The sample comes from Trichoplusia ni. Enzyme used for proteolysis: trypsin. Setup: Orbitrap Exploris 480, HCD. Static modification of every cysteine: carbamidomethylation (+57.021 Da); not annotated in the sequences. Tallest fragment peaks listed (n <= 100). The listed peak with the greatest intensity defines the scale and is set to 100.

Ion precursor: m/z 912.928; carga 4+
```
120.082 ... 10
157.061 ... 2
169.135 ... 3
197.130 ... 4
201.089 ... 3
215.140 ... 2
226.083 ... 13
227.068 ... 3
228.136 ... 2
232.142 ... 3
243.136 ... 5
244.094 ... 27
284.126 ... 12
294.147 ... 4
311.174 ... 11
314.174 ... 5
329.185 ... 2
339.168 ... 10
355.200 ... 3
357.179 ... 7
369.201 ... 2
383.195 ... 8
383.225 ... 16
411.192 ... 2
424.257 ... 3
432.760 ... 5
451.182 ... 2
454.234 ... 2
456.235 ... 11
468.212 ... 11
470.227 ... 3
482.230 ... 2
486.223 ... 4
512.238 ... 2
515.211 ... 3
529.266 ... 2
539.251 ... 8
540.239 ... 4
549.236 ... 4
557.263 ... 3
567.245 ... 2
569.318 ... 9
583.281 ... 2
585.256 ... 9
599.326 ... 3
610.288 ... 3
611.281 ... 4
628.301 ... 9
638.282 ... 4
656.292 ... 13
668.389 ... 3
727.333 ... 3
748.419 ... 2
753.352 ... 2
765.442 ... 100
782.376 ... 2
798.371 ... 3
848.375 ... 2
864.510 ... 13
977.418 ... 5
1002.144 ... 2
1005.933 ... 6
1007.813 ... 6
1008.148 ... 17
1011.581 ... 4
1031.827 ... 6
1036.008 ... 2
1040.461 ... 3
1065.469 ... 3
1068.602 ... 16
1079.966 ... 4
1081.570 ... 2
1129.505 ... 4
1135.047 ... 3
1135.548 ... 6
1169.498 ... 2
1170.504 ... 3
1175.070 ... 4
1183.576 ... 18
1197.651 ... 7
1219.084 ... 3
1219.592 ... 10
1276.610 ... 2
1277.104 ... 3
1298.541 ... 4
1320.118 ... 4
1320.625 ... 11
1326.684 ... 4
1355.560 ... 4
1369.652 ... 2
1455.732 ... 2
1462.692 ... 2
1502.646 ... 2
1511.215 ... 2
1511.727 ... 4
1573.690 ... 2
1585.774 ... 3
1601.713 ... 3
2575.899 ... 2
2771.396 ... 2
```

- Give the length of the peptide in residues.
  Its length is 34 residues.

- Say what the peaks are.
  y2 232.142
y3 369.201
y4 456.235
y5 569.318
y6 668.389
y7 765.442
y7 2+ 383.225
y8 864.510
y8 2+ 432.760
y9 1011.581
y10 1068.602
y11 1197.651
y11 2+ 599.326
y12 1326.684
y13 1455.732
y20 2+ 1135.047
y21 2+ 1183.576
y22 2+ 1219.084
y23 2+ 1276.610
y24 2+ 1320.118
y25 2+ 1369.652
y27 2+ 1462.692
y28 2+ 1511.215
y28 3+ 1007.813
b2 244.094
b3 357.179
b4 486.223
b5 557.263
b6 628.301
b8 782.376
y7-NH3 748.419
y21-NH3 2+ 1175.070
b2-H2O 226.083
b2-NH3 227.068
b3-H2O 339.168
b4-H2O 468.212
b5-H2O 539.251
b5-NH3 540.239
b6-H2O 610.288
a3 329.185
a5 529.266
int. VP-CO 169.135
int. VP 197.130
int. EA 201.089
int. IE-CO 215.140
int. NI 228.136
int. IE 243.136
int. PGE 284.126
int. IEA 314.174
int. PGEV 383.195
int. PPTK 424.257
int. PGEVS 470.227
int. PGEVSD 585.256
imm(F) 120.082
y28 3+ iso1 1008.148
y20 2+ iso1 1135.548
y23 2+ iso1 1277.104
y24 2+ iso1 1320.625
y28 2+ iso1 1511.727

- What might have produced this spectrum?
  1) ENIEAAPGEVSDAPPTKQDDEEEEGFVPVISHGR	0.99

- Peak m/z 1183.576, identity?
  The signal at m/z 1183.576 is annotated y21 2+: the last 21 residues (PPTKQDDEEEEGFVPVISHGR), charge 2+.

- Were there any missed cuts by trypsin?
  After K17; 1 in total.

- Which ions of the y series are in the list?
  y2, y3, y4, y5, y6, y7, y8, y9, y10, y11, y12, y13, y20, y21, y22, y23, y24, y25, y27 and y28.